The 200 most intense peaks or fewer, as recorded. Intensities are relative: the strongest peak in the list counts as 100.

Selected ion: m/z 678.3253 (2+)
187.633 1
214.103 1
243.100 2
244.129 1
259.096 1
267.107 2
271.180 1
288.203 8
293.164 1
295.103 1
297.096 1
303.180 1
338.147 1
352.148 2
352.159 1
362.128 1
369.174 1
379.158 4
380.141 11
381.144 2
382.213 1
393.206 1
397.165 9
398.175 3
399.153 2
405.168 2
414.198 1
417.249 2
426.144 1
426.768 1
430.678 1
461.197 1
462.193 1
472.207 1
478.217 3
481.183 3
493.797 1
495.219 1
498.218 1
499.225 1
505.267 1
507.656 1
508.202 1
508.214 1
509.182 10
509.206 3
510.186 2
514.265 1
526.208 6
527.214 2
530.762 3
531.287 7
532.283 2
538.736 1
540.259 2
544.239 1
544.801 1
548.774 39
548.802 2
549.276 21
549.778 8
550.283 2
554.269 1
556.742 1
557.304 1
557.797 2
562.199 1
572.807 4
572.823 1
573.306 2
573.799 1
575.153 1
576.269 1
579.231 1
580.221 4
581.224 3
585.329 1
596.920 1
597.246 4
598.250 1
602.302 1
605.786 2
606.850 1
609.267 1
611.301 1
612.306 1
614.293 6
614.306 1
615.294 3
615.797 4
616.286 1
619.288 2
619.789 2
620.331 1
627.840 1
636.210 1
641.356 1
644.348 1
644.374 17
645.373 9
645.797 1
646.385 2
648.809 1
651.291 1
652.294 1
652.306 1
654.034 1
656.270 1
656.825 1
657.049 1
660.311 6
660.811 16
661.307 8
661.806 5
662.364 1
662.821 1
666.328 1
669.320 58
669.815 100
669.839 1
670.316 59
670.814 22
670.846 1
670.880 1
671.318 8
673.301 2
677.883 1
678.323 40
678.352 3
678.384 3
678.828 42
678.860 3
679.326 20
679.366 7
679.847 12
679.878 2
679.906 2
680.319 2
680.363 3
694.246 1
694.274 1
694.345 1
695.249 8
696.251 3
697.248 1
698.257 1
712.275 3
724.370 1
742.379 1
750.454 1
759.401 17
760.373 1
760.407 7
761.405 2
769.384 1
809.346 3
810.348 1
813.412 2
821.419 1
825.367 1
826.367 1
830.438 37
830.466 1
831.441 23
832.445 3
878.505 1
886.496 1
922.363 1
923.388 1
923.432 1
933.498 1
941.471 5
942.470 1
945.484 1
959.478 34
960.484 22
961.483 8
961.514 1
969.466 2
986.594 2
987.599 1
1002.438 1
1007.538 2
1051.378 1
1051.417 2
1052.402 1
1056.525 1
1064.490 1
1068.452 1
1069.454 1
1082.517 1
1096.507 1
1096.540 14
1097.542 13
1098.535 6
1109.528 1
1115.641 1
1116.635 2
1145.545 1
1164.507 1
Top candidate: QMHEADLNELR
Chance of being right: 99%
Modified residues: none | Monoisotopic mass: 1354.6299 Da | Mass error: +4.5 ppm | Share of listed intensity explained: 76% | Cleavages seen: 9 of 10 | Measured neutral mass: 1354.636 Da | Residues whose order the peaks leave open: L10-R11
Labelled peaks: {"288.203": "y2", "417.249": "y3", "531.287": "y4", "644.374": "y5", "759.401": "y6", "830.438": "y7", "959.478": "y8", "1096.540": "y9", "548.774": "y9(2+)", "614.293": "y10(2+)", "397.165": "b3", "526.208": "b4", "597.246": "b5", "712.275": "b6", "1068.452": "b9", "271.180": "y2-NH3", "514.265": "y4-NH3", "742.379": "y6-NH3", "813.412": "y7-NH3", "941.471": "y8-H2O", "540.259": "y9-NH3(2+)", "605.786": "y10-NH3(2+)", "379.158": "b3-H2O", "380.141": "b3-NH3", "508.202": "b4-H2O", "509.182": "b4-NH3", "579.231": "b5-H2O", "580.221": "b5-NH3", "695.249": "b6-NH3", "461.197": "b8-H2O(2+)", "1051.417": "b9-NH3", "1164.507": "b10-NH3", "369.174": "a3", "498.218": "a4", "669.320": "parent-H2O(2+)", "669.815": "parent-NH3(2+)", "678.323": "parent(2+)", "267.107": "internal HE", "338.147": "internal HEA", "414.198": "internal ADLN", "472.207": "internal DLNE", "381.144": "b3-NH3 13C", "499.225": "a4 13C", "510.186": "b4-NH3 13C", "527.214": "b4 13C", "549.276": "y9(2+) 13C", "549.778": "y9(2+) 13C2", "550.283": "y9(2+) 13C3", "598.250": "b5 13C", "645.373": "y5 13C", "670.316": "parent-NH3(2+) 13C", "670.814": "parent-NH3(2+) 13C2", "671.318": "parent-NH3(2+) 13C3", "678.828": "parent(2+) 13C", "679.326": "parent(2+) 13C2", "696.251": "b6-NH3 13C", "697.248": "b6-NH3 13C2", "698.257": "b6-NH3 13C3", "760.407": "y6 13C", "761.405": "y6 13C2", "831.441": "y7 13C", "832.445": "y7 13C2", "942.470": "y8-H2O 13C", "960.484": "y8 13C", "961.483": "y8 13C2", "1069.454": "b9 13C", "1097.542": "y9 13C"}

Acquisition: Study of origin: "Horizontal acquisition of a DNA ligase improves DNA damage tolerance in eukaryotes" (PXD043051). The sample was prepared from Adineta vaga. Sample details: material: whole animal soluble protein extract. The digestion used trypsin. Mass spectrometer used: timsTOF Pro.